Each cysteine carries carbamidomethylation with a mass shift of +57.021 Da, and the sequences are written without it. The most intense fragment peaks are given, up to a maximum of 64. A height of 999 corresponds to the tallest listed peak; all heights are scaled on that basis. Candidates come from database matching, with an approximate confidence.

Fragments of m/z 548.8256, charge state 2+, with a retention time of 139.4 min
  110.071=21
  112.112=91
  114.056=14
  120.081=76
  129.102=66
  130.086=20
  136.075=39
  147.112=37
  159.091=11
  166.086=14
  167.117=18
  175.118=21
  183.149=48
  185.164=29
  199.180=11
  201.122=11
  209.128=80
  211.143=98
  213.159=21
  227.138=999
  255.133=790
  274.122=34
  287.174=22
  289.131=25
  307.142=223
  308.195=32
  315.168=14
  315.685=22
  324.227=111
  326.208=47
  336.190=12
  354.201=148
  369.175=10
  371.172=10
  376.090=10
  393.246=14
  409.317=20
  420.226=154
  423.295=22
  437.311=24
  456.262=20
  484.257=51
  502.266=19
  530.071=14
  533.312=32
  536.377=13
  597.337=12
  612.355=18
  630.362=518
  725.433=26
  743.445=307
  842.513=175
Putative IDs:
- (+26)-DLVLPLLCK (probable, 85%)
- something else (outside chance, 15%)
Modifications: an acetaldehyde adduct on the N-terminus | Precursor mass error: +0.4 ppm | Explained intensity: 86% | Protein's organism: Homo sapiens | Neutral mass: 1095.637 Da | Residues whose order the peaks leave open: D1-L2
Identified fragments:
a1	114.056
y1-H2O	129.102
y1-NH3	130.086
y1	147.112
internal LP-CO	183.149
internal LV-CO	185.164
internal LP	211.143
internal LV	213.159
a2	227.138
b2	255.133
internal LC	274.122
y2-H2O	289.131
y2	307.142
y5²⁺	315.685
internal LPL	324.227
a3	326.208
b3-H2O	336.190
b3	354.201
y3	420.226
internal LVLP	423.295
internal LPLL	437.311
internal PLLC	484.257
y4	533.312
y5	630.362
y6	743.445
y7	842.513

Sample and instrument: The sample was sourced from Homo sapiens. Sample conditions: strain: LN308 glioblastoma cell line; material: conditioned medium (secretome); medium: serum-free DMEM; extract: ethanol-precipitated proteins, tryptic digest. Protease: trypsin. The spectra were recorded on Q Exactive.